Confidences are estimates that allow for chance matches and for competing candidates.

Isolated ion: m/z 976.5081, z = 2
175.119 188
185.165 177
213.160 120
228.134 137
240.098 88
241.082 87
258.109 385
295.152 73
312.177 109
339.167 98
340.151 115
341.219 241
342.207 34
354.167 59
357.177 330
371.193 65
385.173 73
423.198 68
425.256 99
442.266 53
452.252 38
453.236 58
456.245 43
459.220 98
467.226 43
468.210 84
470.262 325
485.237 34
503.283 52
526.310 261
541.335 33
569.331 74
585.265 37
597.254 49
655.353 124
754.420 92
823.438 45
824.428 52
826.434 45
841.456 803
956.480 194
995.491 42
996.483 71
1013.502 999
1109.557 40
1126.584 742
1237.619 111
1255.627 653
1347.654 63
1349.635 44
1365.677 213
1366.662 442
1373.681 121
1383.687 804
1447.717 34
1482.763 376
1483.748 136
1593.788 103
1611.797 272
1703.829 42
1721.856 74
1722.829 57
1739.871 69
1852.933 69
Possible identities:
  LVQEVQELGDSVETLHR (confident, 99%)
Modifications: none; Formula: C83H138N24O30; Error: +0.3 ppm; Bond coverage: 14 of 16; Source protein: Tektin (g.23911, A0A1B6GN08); Residues: 436-452; Observed mass: 1951.002 Da
Peak labels: y1 (175.119) | a2 (185.165) | b2 (213.160) | internal-VQ (228.134) | internal-QE-H2O (240.098) | internal-QE (258.109) | y2-NH3 (295.152) | y2 (312.177) | internal-VQE-H2O (339.167) | b3 (341.219) | internal-VQE (357.177) | internal-QEL (371.193) | a4 (442.266) | b4-H2O (452.252) | b4-NH3 (453.236) | internal-VQEV (456.245) | b4 (470.262) | internal-QEVQ (485.237) | y4 (526.310) | a5 (541.335) | b5 (569.331) | y5 (655.353) | y6 (754.420) | y7-H2O (823.438) | y7-NH3 (824.428) | b7 (826.434) | y7 (841.456) | y8 (956.480) | y9-H2O (995.491) | y9-NH3 (996.483) | y9 (1013.502) | y10-NH3 (1109.557) | y10 (1126.584) | y11-H2O (1237.619) | y11 (1255.627) | y12-H2O (1365.677) | y12-NH3 (1366.662) | y12 (1383.687) | y13 (1482.763) | y14-H2O (1593.788) | y14 (1611.797) | y15-H2O (1721.856) | y15-NH3 (1722.829) | y15 (1739.871)

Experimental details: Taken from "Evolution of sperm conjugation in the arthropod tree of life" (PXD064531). Experimental condition: organism: Cuerna striata; material: spermatostyles (pooled from several males); extract: SDS-PAGE gel slice, in-gel tryptic digest; fraction: gel slice 2. The enzyme used for digestion was trypsin. The experiment used Orbitrap Fusion Lumos as its mass spectrometer.